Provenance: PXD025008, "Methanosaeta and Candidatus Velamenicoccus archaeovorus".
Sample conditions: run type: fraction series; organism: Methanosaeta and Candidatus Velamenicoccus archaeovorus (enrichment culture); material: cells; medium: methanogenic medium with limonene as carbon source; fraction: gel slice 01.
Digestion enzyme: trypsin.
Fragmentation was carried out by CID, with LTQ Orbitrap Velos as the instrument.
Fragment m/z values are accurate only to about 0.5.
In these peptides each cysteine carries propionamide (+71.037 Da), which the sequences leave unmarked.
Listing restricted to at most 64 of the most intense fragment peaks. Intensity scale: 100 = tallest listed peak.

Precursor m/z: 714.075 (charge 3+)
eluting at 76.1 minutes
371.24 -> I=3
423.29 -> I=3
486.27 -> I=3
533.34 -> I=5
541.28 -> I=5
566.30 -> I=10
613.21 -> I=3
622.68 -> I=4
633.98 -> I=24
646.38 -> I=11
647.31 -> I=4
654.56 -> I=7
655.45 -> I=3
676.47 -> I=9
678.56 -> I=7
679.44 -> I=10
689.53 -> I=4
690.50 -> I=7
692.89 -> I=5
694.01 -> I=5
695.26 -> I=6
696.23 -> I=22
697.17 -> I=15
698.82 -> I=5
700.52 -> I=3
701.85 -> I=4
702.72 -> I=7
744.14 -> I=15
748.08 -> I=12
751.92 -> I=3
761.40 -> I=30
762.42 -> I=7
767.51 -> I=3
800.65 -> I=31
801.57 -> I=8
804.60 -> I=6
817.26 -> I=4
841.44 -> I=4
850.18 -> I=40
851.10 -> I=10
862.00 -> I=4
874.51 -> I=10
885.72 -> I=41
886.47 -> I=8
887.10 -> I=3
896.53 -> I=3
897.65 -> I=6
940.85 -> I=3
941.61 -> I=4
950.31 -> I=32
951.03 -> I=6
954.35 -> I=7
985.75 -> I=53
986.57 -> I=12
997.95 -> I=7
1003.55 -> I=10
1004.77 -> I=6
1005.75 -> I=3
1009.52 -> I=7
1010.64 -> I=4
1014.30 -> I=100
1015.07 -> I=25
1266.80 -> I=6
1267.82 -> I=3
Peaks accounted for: y5 = 533.34 | y6 +L = 646.38 | y7 +D = 761.40 | y8 +I = 874.51 | y9 +E = 1003.55 | y10 2+ +K = 566.30 | y12 2+ +LL = 679.44 | y13 2+ +E = 744.14 | y14 2+ +L = 800.65 | y15 2+ +V = 850.18 | y16 2+ +A = 885.72 | y17 2+ +E = 950.31 | y18 2+ +A = 985.75 | y19 2+ +G = 1014.30 | y19 3+ = 676.47 | b4 = 371.24 | b6 +AV = 541.28 | b9 +LEL = 896.53 | b10 +L = 1009.52 | b12 +KE = 1266.80 | b13 2+ +I = 690.50 | b14 2+ +D = 748.08 | b15 2+ +L = 804.60 | b16 2+ +D = 862.00 | b17 2+ +A = 897.65 | b12 2+ or y17 3+ = 633.98 | y6 M+1 = 647.31 | y7 M+1 = 762.42 | b10 M+1 = 1010.64 | b12 M+1 = 1267.82
ID: IGAEAVLELLKEIDLDALSK
How sure: firm
Next best: none
PTMs: none
Elemental formula: C96H166N22O32
Matched intensity: 69%
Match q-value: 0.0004
Observed mass: 2139.203 Da
Stretches of unproven order: L18-K20